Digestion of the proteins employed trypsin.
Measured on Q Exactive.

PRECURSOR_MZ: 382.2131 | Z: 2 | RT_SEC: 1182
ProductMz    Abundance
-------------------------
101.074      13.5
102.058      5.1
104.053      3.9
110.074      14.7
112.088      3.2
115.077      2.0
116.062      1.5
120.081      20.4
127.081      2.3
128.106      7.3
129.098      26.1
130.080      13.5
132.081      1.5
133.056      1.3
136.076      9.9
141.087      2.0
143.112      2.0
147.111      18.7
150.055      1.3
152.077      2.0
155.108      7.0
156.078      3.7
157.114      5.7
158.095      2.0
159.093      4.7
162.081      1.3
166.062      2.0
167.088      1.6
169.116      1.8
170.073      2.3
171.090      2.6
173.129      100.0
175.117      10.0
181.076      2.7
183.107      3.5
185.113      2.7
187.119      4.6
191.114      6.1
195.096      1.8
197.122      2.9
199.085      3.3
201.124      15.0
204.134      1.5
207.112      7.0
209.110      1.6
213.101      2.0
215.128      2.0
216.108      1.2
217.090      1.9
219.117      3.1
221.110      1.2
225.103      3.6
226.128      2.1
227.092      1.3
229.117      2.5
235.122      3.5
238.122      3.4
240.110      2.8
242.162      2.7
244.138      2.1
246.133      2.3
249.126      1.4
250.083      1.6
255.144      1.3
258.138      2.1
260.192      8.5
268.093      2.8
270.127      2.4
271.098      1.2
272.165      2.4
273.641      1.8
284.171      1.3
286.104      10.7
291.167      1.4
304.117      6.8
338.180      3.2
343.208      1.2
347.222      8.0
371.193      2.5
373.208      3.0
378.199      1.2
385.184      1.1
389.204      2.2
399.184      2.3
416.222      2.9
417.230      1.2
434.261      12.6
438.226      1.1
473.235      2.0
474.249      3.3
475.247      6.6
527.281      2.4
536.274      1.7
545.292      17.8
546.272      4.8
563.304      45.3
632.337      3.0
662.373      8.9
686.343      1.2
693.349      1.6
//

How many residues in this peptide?
Residues: 7.

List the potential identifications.
TVESSLK
Probability: 0.99
Runners-up: none

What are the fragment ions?
- 147.111: y1
- 434.261: y4
- 563.304: y5
- 662.373: y6
- 201.124: b2
- 417.230: y4-NH3
- 545.292: y5-H2O
- 546.272: y5-NH3
- 273.641: y5-NH3²⁺
- 399.184: b4-H2O
- 173.129: a2
- 373.208: prec-H2O²⁺
- 229.117: int. VE
- 286.104: int. ESS-H2O
- 304.117: int. ESS

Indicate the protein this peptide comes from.
Keratin, type II cytoskeletal 78 (KRT78, Q8N1N4), residues 509 to 515.